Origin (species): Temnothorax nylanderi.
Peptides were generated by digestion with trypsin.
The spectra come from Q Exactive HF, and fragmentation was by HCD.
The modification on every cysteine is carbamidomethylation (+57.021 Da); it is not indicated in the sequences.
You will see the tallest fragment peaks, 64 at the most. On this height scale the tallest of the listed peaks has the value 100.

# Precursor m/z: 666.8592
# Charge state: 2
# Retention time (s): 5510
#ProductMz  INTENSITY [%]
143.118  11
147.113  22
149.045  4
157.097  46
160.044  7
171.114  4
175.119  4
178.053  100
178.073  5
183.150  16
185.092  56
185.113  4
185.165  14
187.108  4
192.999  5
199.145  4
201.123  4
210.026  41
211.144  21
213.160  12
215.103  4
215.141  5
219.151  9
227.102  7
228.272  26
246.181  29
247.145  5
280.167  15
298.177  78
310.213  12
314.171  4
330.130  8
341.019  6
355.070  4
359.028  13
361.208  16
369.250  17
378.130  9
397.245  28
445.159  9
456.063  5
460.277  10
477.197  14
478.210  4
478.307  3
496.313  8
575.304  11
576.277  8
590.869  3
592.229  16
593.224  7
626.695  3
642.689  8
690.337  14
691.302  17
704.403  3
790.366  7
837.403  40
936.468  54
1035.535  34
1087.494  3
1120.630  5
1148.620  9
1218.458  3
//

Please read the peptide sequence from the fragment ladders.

The uncharged mass of the precursor at m/z 666.8592 (2+) is 1331.704 Da.

With water plus a proton (19.018) as the starting point, the y ladder from the C-terminus reads:
y1 147.113: +128.095 = K
y2 246.181: +99.068 = V
y3 361.208: +115.027 = D
y4 460.277: +99.069 = V
y5 575.304: +115.027 = D
y6 690.337: +115.033 = D
y7 837.403: +147.066 = F
y8 936.468: +99.065 = V
y9 1035.535: +99.067 = V
y10 1148.620: +113.085 = L/I
Gap between the last y ion and the whole peptide (MH+): 184.09 = maybe P + S; order not shown

b ladder as read from the N-terminus, with a proton (1.007) as the base:
b2 185.092: +184.085 = maybe P + S; order not shown
b3 298.177: +113.085 = L/I
b4 397.245: +99.068 = V
b5 496.313: +99.068 = V

The steps fix [184.085 Da]LVVFDDVDVK, where a mass stands for residues that they leave open. L stands for leucine or isoleucine, which have the same mass.

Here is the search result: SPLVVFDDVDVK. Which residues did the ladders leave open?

- SP: calculated 184.085, observed 184.085
Its calculated mass is 1331.697 Da, and the precursor gives 1331.704.

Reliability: confident
Annotated peaks: y1 at 147.113; y2 at 246.181; y3 at 361.208; y4 at 460.277; y5 at 575.304; y6 at 690.337; y7 at 837.403; y8 at 936.468; y9 at 1035.535; y10 at 1148.620; b2 at 185.092; b3 at 298.177; b4 at 397.245; b5 at 496.313; b3-H2O at 280.167; b5-H2O at 478.307; a2 at 157.097; a4 at 369.250; PL-CO internal at 183.150; LV-CO internal at 185.165; DV-CO internal at 187.108; VV internal at 199.145; PL internal at 211.144; LV internal at 213.160; DV internal at 215.103; VF-CO internal at 219.151; VF internal at 247.145; PLV internal at 310.213; VDV internal at 314.171; DDV internal at 330.130; FDD internal at 378.130; DDVD internal at 445.159; VFDD internal at 477.197